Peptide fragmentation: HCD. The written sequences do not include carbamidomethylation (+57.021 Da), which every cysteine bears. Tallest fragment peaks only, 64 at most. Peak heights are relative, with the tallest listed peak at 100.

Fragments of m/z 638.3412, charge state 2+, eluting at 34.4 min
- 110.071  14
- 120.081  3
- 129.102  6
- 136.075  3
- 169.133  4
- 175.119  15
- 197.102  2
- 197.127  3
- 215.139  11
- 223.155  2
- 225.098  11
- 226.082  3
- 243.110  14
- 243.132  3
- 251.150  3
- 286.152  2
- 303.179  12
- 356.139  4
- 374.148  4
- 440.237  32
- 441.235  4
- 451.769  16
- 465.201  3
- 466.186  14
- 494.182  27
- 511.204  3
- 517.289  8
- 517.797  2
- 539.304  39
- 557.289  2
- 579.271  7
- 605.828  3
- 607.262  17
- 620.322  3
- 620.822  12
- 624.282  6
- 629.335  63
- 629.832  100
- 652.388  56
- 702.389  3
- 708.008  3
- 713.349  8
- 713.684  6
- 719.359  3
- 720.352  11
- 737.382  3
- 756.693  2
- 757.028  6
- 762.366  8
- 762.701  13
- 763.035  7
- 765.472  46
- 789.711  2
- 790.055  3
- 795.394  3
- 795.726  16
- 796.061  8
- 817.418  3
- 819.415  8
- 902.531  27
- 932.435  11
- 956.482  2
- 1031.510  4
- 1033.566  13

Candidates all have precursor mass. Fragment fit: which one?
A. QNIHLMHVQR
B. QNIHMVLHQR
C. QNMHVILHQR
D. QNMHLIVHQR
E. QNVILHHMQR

The answer is D, QNMHLIVHQR. Ion matches (b and y): 7 for A, 8 for B, 11 for C, 14 for D and 5 for E.

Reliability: secure, 99%
Annotation:
175.119: y1 +R
303.179: y2 +Q
440.237: y3 +H
539.304: y4 +V
652.388: y5 +I
765.472: y6 +L
902.531: y7 +H
451.769: y7++
1033.566: y8 +M
517.289: y8++
243.110: b2 +QN
374.148: b3 +M
511.204: b4 +H
737.382: b6 +LI
286.152: y2-NH3
225.098: b2-H2O
226.082: b2-NH3
356.139: b3-H2O
494.182: b4-NH3
607.262: b5-NH3
719.359: b6-H2O
720.352: b6-NH3
819.415: b7-NH3
956.482: b8-NH3
629.335: p-H2O++
629.832: p-NH3++
223.155: internal HL-CO
251.150: internal HL
110.071: immonium H